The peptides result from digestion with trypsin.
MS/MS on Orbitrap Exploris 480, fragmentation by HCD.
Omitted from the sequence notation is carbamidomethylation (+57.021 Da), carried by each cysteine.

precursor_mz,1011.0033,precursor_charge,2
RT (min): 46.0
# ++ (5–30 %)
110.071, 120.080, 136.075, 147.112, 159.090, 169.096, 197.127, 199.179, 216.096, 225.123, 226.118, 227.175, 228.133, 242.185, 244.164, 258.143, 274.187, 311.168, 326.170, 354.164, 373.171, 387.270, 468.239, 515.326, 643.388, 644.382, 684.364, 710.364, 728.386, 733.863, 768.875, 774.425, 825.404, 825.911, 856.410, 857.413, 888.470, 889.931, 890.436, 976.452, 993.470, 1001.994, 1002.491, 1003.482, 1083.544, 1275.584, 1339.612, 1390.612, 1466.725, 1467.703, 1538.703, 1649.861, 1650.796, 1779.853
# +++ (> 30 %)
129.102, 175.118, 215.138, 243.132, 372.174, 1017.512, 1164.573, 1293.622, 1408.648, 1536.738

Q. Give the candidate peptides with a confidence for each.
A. EIELKDEFENMGAQLVR, 0.99

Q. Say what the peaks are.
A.
175.118: y1
274.187: y2
387.270: y3
515.326: y4
643.388: y6
774.425: y7
888.470: y8
1017.512: y9
1164.573: y10
1293.622: y11
1408.648: y12
1536.738: y13
768.875: y13++
825.404: y14++
889.931: y15++
243.132: b2
372.174: b3
728.386: b6
857.413: b7
225.123: b2-H2O
354.164: b3-H2O
710.364: b6-H2O
215.138: a2
1001.994: parent-H2O++
1002.491: parent-NH3++
242.185: int. LK
373.171: int. KDE
120.080: imm. F
825.911: y14++ M+1
890.436: y15++ M+1
Likely co-fragmented peptide: ILINTPASQGGIGDLYNFK, charge 2, m/z 1011.04; its peaks: y1 147.112, b2 227.175, y5 684.364, y7 856.410, y10 1083.544, y14 1466.725